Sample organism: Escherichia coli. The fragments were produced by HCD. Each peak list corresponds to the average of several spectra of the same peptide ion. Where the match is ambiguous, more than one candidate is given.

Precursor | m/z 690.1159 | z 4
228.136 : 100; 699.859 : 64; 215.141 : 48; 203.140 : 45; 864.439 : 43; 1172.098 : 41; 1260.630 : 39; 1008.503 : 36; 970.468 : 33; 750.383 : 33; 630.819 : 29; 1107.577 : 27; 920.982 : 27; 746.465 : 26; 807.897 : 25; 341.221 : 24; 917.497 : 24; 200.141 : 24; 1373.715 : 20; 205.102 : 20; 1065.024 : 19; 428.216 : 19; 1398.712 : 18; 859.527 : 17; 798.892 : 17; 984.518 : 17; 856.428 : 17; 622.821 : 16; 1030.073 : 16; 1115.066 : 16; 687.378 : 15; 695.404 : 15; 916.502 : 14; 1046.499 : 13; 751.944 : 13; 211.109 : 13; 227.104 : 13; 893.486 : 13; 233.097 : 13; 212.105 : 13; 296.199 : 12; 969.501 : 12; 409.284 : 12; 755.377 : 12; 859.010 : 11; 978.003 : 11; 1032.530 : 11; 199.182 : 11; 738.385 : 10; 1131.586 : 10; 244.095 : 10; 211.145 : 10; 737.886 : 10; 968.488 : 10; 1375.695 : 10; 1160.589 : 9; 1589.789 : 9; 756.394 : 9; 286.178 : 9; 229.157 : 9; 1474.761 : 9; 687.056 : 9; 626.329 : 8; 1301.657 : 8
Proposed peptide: TLAEGQRVEFEITN[Deamidated]GAKGPSAANVIAL
Conf.: 90%
Formula: C120H197N33O41
Monoisotopic mass: 2756.4345 Da
Protein: Cold shock-like protein CspE (cspE, P0A972)
Position in protein: 43-69
Taxon: Escherichia coli
Matched peaks:
m/z 203.140: y2+
m/z 215.141: b2+
m/z 244.095: int N[Deamidated]GA
m/z 286.178: b3+
m/z 630.819: b11++
m/z 737.886: b13++
m/z 738.385: b13++ iso1
m/z 984.518: b9+
m/z 1115.066: b22++
m/z 1131.586: b10+
m/z 1172.098: b23++
m/z 1260.630: b11+
m/z 1373.715: b12+
m/z 1474.761: b13+
m/z 1589.789: b14+